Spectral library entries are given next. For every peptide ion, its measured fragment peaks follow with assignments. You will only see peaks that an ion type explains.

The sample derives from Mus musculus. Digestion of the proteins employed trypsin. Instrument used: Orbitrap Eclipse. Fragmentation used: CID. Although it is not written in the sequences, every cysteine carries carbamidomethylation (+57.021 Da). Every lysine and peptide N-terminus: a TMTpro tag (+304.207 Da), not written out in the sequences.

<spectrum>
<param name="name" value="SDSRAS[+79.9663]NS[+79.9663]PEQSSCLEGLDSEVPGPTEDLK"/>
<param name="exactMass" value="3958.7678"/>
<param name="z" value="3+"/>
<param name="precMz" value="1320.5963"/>
<Mz>1160.648 1401.072 1352.080 1476.793 1475.790 1171.506 1243.499 1073.528 1259.716 1400.571 507.274 564.405 1761.923 1351.573 1242.998 1006.571 1142.639 1591.818 451.320 1063.596 1194.012 1760.918 581.329 580.828 679.431 1392.068 1102.484 1004.509 1590.818 890.466 750.407 1623.641 821.443 1495.577</Mz>
<rel_int>100 26 20 20 19 17 11 11 10 9 9 8 8 7 6 6 5 5 5 5 5 5 4 4 4 4 4 4 4 3 3 3 3 3</rel_int>
<ann>"y8" "b22(2+) isotope" "b22-98(2+) isotope" "y11 isotope" "y11" "b8-98" "b19(2+) isotope" "y17-17(2+)" "y9" "b22(2+)" "b2" "y2" "y14 isotope" "b22-98(2+)" "b19(2+)" "y6" "y8-18" "y12 isotope" "y1" "y7" "b19-98(2+)" "y14" "y8(2+) isotope" "y8(2+)" "y3" "b22-17(2+)" "b7" "b7-98" "y12" "b6-98" "b4" "b11" "b5" "b10"</ann>
</spectrum>
Estimated confidence: very likely, 95%